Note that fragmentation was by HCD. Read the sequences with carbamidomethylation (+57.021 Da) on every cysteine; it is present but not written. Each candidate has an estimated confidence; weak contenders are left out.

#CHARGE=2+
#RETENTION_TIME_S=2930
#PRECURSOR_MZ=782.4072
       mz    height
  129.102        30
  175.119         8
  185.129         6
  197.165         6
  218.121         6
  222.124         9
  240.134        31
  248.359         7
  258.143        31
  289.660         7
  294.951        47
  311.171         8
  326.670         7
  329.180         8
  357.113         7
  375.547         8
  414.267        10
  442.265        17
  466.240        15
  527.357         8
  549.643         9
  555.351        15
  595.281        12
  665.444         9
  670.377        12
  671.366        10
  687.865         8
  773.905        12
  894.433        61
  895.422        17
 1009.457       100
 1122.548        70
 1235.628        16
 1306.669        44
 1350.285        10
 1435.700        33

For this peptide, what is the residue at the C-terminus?
That is arginine (R).

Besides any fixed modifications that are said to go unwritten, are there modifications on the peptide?
No.

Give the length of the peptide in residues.
14 residues long.

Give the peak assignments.
175.119: y1 | 466.240: y4 | 595.281: y5 | 894.433: y8 | 1009.457: y9 | 1122.548: y10 | 1235.628: y11 | 1306.669: y12 | 1435.700: y13 | 258.143: b2 | 329.180: b3 | 442.265: b4 | 555.351: b5 | 670.377: b6 | 240.134: b2-H2O | 311.171: b3-H2O | 527.357: a5 | 185.129: int AL

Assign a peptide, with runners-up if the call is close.
KEALIDLGEEFSGR (very high, 99%)